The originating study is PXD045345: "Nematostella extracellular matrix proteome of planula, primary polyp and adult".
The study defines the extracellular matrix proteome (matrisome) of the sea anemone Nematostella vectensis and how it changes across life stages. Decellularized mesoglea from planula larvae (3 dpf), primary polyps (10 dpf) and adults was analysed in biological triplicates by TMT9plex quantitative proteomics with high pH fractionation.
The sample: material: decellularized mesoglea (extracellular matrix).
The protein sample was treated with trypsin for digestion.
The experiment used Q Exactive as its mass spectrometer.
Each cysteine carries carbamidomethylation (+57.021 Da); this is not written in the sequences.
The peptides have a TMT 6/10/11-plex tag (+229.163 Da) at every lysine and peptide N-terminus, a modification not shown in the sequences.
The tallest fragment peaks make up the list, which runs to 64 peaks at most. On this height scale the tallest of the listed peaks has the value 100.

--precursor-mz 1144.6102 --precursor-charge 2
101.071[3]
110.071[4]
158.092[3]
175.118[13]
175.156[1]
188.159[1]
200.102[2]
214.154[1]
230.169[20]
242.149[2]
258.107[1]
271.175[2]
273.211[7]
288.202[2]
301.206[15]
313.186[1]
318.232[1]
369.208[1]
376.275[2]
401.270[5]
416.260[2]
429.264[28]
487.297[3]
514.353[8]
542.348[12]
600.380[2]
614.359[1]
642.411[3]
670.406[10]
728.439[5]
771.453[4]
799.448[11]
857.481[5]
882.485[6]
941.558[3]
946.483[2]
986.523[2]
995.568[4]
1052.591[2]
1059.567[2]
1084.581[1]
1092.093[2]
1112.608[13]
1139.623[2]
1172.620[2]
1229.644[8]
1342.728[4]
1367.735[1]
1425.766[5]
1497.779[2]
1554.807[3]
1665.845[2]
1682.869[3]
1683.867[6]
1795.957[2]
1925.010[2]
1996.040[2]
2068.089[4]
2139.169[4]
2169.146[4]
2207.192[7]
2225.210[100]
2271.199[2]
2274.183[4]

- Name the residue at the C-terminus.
  R, that is, arginine.

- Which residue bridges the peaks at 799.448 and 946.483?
  gap=147.035; residue=methionine (M) with oxidation; residue mass=147.035

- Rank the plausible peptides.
  AQIQEM(ox)IGSVEEQLAQLR, 99%

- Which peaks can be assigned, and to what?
  175.118 y1, 288.202 y2, 416.260 y3, 487.297 y4, 600.380 y5, 728.439 y6, 857.481 y7, 986.523 y8, 1172.620 y10, 1229.644 y11, 1342.728 y12, 301.206 b1, 429.264 b2, 542.348 b3, 670.406 b4, 799.448 b5, 946.483 b6, 1059.567 b7, 158.092 y1-NH3, 271.175 y2-NH3, 1425.766 y13-CH4SO, 1554.807 y14-CH4SO, 1682.869 y15-CH4SO, 1795.957 y16-CH4SO, 882.485 b6-CH4SO, 995.568 b7-CH4SO, 1052.591 b8-CH4SO, 1139.623 b9-CH4SO, 1367.735 b11-CH4SO, 273.211 a1, 401.270 a2, 514.353 a3, 642.411 a4, 771.453 a5, 1112.608 precursor-CH4SO^2, 313.186 int QLA, 101.071 Imm-Q, 230.169 intact tag

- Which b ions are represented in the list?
  b1, b2, b3, b4, b5, b6 and b7.

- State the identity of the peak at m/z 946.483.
  At m/z 946.483: b6, corresponding to the first 6 residues (AQIQEM), charge 1+.

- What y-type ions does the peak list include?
  y1, y2, y3, y4, y5, y6, y7, y8, y10, y11 and y12.

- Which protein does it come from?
  Keratin, type I cytoskeletal 14 (KRT14, P02533, Homo sapiens), residues 371 to 388.